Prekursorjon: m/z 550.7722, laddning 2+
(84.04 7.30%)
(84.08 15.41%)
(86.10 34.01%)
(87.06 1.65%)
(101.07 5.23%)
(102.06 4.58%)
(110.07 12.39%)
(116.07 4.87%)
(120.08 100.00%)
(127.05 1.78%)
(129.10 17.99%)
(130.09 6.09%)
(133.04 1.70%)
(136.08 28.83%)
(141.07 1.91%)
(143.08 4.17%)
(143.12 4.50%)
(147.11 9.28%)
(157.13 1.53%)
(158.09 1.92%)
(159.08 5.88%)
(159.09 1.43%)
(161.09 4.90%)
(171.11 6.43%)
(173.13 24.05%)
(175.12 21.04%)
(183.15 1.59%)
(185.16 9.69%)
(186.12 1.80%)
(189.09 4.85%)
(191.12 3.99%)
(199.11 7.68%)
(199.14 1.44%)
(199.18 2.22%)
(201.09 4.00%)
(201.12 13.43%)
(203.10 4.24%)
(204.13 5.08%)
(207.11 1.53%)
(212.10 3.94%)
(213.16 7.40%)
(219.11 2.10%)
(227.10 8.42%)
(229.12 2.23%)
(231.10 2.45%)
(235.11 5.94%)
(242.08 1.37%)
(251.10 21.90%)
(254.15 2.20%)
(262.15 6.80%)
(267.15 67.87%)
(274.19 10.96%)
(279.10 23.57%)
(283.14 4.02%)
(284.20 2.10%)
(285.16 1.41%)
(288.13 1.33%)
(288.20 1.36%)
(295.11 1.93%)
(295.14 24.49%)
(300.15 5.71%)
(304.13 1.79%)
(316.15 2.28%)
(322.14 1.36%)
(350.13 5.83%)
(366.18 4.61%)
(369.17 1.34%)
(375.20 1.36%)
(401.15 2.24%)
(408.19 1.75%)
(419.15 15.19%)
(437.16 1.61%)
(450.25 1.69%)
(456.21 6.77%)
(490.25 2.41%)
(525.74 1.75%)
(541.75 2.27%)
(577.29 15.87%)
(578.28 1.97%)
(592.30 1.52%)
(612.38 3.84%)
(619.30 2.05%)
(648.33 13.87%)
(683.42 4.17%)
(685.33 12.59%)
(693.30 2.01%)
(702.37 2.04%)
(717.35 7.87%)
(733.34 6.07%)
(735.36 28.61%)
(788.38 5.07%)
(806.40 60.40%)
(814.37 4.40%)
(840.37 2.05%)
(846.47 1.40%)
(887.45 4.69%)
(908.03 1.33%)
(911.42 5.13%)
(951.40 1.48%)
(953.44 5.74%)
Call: FFASASSEVR (confidence 0.99)
Chemical formula: C49H73N13O16
Share of listed intensity explained: 48%
From protein: Myosin-B/C (O00936)
Protein positions: 215-224
Neutral mass: 1099.530 Da
Assigned peaks:
84.04  imm E-H2O
102.06  imm E
120.08  imm F
141.07  internal-AS-H2O
158.09  y1-NH3
159.08  internal-AS
175.12  y1
191.12  internal-FA-CO
201.12  internal-EV-CO
219.11  internal-FA
229.12  internal-EV
267.15  a2
274.19  y2
295.14  b2
316.15  internal-SEV
366.18  b3
577.29  y5
648.33  y6
717.35  y7-H2O
735.36  y7
788.38  y8-H2O
806.40  y8

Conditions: Sample origin: Toxoplasma gondii GT1. The protease here was trypsin. Instrument | Q Exactive Plus.